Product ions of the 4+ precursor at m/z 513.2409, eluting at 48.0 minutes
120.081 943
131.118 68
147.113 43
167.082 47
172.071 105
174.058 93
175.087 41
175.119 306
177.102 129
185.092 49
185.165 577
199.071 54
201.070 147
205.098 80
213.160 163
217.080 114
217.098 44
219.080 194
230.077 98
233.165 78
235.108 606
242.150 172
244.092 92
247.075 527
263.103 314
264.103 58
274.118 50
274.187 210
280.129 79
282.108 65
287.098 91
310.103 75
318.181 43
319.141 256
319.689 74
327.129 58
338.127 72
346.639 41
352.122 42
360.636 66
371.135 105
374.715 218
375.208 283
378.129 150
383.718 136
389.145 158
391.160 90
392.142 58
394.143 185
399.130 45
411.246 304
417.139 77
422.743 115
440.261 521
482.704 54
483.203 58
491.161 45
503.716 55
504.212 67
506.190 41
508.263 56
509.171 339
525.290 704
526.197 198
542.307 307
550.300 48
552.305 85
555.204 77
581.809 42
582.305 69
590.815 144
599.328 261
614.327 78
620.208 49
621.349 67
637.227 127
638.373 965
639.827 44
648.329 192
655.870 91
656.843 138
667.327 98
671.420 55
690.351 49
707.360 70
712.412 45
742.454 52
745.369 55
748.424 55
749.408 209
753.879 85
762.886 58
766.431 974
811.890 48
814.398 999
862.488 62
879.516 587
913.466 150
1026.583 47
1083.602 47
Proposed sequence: MDFDQTDNGFLQLNHVR
Match confidence: high, 99%
Not ruled out: none found
Modified residues: none | Molecular formula: C88H132N26O29S | Precursor error: -1.4 ppm | Protein match: Peroxisomal acyl-coenzyme A oxidase 2 (ACOX2, Q99424)
Ions assigned: {"imm. F": 120.081, "int(NG)": 172.071, "y1": 175.119, "int(GF-CO)": 177.102, "int(TD-H2O)": 199.071, "int(GF)": 205.098, "int(TD)": 217.080, "a2": 219.080, "int(DN)": 230.077, "int(DF-CO)": 235.108, "int(LQ)": 242.150, "int(DQ)": 244.092, "b2": 247.075, "int(DF)": 263.103, "y2": 274.187, "int(DNG)": 287.098, "int(GFL)": 318.181, "int(NGF)": 319.141, "y5²⁺": 319.689, "y6-NH3²⁺": 375.208, "int(DFD)": 378.129, "y6²⁺": 383.718, "int(FDQ)": 391.160, "b3": 394.143, "y3": 411.246, "y7²⁺": 440.261, "b4-H2O": 491.161, "int(DFDQ)": 506.190, "y4-NH3": 508.263, "b4": 509.171, "y4": 525.290, "y9²⁺": 542.307, "y10-NH3²⁺": 590.815, "y10²⁺": 599.328, "b5-NH3": 620.208, "y5-NH3": 621.349, "b5": 637.227, "y5": 638.373, "y11-NH3²⁺": 648.329, "y11²⁺": 656.843, "y12²⁺": 707.360, "y6-NH3": 749.408, "y13-NH3²⁺": 762.886, "y6": 766.431, "y7-NH3": 862.488, "y7": 879.516, "y8": 1026.583, "y9": 1083.602}

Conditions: The material is from Homo sapiens. The protease used was trypsin. The peptide ions were fragmented by HCD.